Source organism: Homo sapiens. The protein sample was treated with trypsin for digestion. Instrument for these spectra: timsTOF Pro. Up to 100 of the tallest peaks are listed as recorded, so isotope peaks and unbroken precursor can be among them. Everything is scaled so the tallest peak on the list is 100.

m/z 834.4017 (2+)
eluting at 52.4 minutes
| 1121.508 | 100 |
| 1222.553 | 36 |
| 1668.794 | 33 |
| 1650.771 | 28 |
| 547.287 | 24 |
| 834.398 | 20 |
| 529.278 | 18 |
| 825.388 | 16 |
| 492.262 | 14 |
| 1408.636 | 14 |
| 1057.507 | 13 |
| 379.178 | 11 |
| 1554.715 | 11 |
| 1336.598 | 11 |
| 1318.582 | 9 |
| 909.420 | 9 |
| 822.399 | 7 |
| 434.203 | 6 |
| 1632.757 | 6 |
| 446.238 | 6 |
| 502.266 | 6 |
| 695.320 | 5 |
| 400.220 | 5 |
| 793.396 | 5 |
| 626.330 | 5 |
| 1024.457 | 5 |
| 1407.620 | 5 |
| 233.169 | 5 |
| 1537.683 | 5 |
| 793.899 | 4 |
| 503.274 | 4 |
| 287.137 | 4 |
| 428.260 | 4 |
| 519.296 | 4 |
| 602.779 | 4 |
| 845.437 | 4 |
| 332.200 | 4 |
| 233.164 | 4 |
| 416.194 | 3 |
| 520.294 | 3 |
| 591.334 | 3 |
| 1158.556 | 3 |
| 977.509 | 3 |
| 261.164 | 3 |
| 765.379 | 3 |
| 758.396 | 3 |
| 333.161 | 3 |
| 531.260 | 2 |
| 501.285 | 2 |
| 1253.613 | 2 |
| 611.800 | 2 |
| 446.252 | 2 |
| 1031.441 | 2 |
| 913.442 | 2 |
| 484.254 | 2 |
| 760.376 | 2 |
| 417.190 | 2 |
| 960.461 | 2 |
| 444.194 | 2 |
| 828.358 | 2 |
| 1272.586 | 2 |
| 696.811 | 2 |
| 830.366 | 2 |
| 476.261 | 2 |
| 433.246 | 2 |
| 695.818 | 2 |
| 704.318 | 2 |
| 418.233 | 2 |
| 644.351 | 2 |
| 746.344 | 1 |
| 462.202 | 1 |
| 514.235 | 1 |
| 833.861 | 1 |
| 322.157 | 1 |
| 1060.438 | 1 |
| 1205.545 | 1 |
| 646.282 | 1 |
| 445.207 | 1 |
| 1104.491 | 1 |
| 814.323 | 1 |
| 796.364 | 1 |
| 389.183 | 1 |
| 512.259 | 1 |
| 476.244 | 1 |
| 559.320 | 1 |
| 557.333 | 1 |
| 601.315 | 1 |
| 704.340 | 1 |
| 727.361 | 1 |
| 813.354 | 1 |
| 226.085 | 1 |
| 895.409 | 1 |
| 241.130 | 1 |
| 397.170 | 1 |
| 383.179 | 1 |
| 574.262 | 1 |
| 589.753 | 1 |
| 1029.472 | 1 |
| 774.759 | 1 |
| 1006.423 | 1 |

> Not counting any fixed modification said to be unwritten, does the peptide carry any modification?
Yes, modified as follows: propionamide on C10 and oxidation on M14.

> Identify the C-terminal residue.
Arginine (R).

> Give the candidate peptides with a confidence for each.
IFANTPDSGC[Propionamide]VLGM[Oxidation]R (99%)

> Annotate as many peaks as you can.
322.157 -> y2+ +M[Oxidation]R | 379.178 -> y3+ +G | 492.262 -> y4+ +L | 591.334 -> y5+ +V | 765.379 -> y6+ +C[Propionamide] | 822.399 -> y7+ +G | 909.420 -> y8+ +S | 1024.457 -> y9+ +D | 1121.508 -> y10+ +P | 1222.553 -> y11+ +T | 1336.598 -> y12+ +N | 1407.620 -> y13+ +A | 704.318 -> y13++ | 1554.715 -> y14+ +F | 261.164 -> b2+ +IF | 332.200 -> b3+ +A | 446.238 -> b4+ +N | 547.287 -> b5+ +T | 644.351 -> b6+ +P | 758.396 -> y7-CH4SO+ | 845.437 -> y8-CH4SO+ | 960.461 -> y9-CH4SO+ | 1057.507 -> y10-CH4SO+ | 1104.491 -> y10-NH3+ | 1158.556 -> y11-CH4SO+ | 1205.545 -> y11-NH3+ | 602.779 -> y11-H2O++ | 1318.582 -> y12-H2O+ | 695.320 -> y13-H2O++ | 1537.683 -> y14-NH3+ | 529.278 -> b5-H2O+ | 626.330 -> b6-H2O+ | 1060.438 -> b10-NH3+ | 1272.586 -> b12-NH3+ | 233.164 -> a2+ | 519.296 -> a5+ | 825.388 -> precursor-H2O++ | 834.398 -> precursor++ | 287.137 -> ANT internal | 434.203 -> FANT internal | 695.818 -> y13-H2O++ M+1

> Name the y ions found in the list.
y2, y3, y4, y5, y6, y7, y8, y9, y10, y11, y12, y13 and y14.

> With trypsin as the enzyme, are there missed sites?
No, none.